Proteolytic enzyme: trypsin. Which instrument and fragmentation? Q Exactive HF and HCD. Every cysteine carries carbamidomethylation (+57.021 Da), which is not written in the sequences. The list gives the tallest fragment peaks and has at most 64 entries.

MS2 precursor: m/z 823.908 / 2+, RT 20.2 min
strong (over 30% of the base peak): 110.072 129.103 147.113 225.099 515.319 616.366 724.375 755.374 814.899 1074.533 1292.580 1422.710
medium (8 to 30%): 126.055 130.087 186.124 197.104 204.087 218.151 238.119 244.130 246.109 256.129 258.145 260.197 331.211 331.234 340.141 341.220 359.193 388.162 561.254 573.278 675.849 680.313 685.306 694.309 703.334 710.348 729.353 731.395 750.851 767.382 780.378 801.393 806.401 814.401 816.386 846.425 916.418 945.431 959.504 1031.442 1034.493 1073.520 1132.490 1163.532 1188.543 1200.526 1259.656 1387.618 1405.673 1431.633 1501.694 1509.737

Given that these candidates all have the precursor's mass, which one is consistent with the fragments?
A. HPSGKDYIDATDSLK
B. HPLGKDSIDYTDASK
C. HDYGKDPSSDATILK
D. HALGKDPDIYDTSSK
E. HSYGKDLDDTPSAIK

E, that is, HSYGKDLDDTPSAIK. Matched b and y ion counts: 7 for A, 4 for B, 7 for C, 4 for D and 23 for E.

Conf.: 0.99
Ions assigned:
Imm-H 110.072
y1-H2O 129.103
y1-NH3 130.087
y1 147.113
GK internal 186.124
a2 197.104
b2 225.099
PSA-H2O internal 238.119
KD internal 244.130
PSA internal 256.129
y2 260.197
y3 331.234
b3 388.162
y5 515.319
b5 573.278
y6 616.366
b13-H2O^2 685.306
b13^2 694.309
y7 731.395
b14^2 750.851
y14^2 755.374
b7 801.393
p-H2O^2 814.899
y8 846.425
b8 916.418
y9 959.504
b9 1031.442
y10 1074.533
b10 1132.490
y12 1259.656
b13 1387.618
y13-NH3 1405.673
y13 1422.710
y14 1509.737